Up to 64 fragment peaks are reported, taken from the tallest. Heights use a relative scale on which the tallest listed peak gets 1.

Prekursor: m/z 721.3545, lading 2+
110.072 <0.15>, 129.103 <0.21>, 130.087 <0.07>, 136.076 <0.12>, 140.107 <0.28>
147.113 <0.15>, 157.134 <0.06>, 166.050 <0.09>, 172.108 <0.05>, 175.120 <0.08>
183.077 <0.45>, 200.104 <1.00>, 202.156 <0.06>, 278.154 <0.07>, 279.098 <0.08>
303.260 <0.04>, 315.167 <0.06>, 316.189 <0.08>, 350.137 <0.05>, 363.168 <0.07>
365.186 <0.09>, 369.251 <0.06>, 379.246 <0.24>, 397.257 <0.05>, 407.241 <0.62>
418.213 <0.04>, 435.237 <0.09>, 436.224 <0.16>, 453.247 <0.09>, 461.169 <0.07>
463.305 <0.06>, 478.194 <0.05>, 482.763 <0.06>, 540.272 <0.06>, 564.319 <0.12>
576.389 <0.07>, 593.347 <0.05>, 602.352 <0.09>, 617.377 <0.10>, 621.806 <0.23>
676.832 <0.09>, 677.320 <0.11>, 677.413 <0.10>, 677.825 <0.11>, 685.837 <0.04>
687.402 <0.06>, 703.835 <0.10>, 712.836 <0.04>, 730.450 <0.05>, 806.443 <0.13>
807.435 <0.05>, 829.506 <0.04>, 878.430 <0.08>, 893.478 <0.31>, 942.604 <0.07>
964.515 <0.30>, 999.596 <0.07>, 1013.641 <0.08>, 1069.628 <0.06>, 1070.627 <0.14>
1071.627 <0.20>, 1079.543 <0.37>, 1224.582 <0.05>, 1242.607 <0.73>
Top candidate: AQYDASELKASMK
Assignment confidence: 99%
PTMs: none
Theoretical neutral mass: 1440.6919 Da
Termini: one end was not made by the enzyme
Order not fixed by the main ion series: E7-L8
Assignments:
- y1-H2O, 129.103
- y1-NH3, 130.087
- Imm-Y, 136.076
- y1, 147.113
- a2, 172.108
- b2-NH3, 183.077
- b2, 200.104
- y2, 278.154
- internal YD, 279.098
- internal YDA, 350.137
- b3, 363.168
- y3, 365.186
- y4-H2O, 418.213
- y4, 436.224
- b4-NH3, 461.169
- b4, 478.194
- y9++, 482.763
- y10++, 540.272
- y5, 564.319
- y11++, 621.806
- y12-H2O++, 676.832
- y12-NH3++, 677.320
- y12-NH3++ 13C, 677.825
- y12++, 685.837
- parent-NH3++, 712.836
- y7, 806.443
- y8, 893.478
- y9, 964.515
- y10, 1079.543
- y11, 1242.607

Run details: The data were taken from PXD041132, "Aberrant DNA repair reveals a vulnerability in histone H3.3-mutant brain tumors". Sample source (organism): Homo sapiens. Sample conditions: strain: U2OS; material: cells (histone gel bands from total extract). Enzyme: trypsin. How were the spectra acquired? On Q Exactive HF, using HCD.